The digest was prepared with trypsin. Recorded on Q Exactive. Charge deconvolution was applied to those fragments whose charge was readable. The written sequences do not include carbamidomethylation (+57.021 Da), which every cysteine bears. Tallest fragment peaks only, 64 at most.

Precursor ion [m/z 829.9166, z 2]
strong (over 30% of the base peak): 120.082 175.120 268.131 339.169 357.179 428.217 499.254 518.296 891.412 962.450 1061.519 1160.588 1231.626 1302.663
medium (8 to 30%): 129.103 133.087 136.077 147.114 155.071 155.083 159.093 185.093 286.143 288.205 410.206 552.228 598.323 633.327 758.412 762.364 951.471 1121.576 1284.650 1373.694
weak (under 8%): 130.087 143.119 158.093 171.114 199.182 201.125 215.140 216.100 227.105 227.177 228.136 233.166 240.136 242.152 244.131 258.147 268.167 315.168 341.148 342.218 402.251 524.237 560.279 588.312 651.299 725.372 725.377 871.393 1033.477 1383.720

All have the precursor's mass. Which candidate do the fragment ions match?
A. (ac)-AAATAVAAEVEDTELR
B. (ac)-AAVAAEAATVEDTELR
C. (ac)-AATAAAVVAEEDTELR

The answer is C, (ac)-AATAAAVVAEEDTELR. Series b and y, matched ions: 12 for A, 6 for B and 18 for C.

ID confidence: 0.99
Matched peaks:
* 143.119 = internal AV-28
* 158.093 = y1-17
* 171.114 = internal AV
* 175.120 = y1
* 185.093 = b2
* 242.152 = internal AAV
* 244.131 = internal ATA
* 258.147 = a3
* 268.131 = b3-18
* 286.143 = b3
* 288.205 = y2
* 315.168 = internal ATAA
* 339.169 = b4-18
* 357.179 = b4
* 410.206 = b5-18
* 428.217 = b5
* 499.254 = b6
* 518.296 = y4
* 598.323 = b7
* 633.327 = y5
* 762.364 = y6
* 891.412 = y7
* 962.450 = y8
* 1061.519 = y9
* 1160.588 = y10
* 1231.626 = y11
* 1284.650 = y12-18
* 1302.663 = y12
* 1373.694 = y13